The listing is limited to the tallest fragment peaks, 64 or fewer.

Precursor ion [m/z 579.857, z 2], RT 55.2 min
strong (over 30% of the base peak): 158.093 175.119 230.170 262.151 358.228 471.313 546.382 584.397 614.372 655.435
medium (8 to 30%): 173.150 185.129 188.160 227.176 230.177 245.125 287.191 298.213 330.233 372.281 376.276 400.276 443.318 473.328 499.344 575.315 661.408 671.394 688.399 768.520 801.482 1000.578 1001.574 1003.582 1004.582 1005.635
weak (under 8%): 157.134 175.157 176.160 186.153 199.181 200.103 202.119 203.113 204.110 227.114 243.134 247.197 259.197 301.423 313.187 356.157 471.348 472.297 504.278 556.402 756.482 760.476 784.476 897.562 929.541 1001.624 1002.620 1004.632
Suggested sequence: (tmt)-QLLALESR (confidence 0.99)
Chemical formula: C48[13C]4H92N13[15N]O15
Calculated monoisotopic mass: 1157.6971 Da
Share of listed intensity explained: 59%
Order not shown by the fragments: none
Assigned peaks:
157.134,int LA-CO
158.093,y1-NH3
175.119,y1
185.129,int LA
199.181,int LL-CO
227.176,int LL
230.170,whole tag
243.134,int LE
245.125,y2-NH3
262.151,y2
298.213,int LLA
330.233,a1
358.228,b1
443.318,a2
471.313,b2
504.278,y4
556.402,a3
575.315,y5
584.397,b3
655.435,b4
688.399,y6
768.520,b5
801.482,y7
897.562,b6

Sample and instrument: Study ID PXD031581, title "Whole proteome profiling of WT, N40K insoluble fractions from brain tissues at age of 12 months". The specimen is from Mus musculus. Sample conditions: run type: fraction series; material: hippocampus; time: 12 months of age; extract: RIPA-insoluble fraction (8 M urea, 2% SDS); tmt mix: wild type and N40K transgenic; fraction: 15. Digestion: trypsin. Mass spectrometer: Q Exactive HF. Fragmentation method: HCD.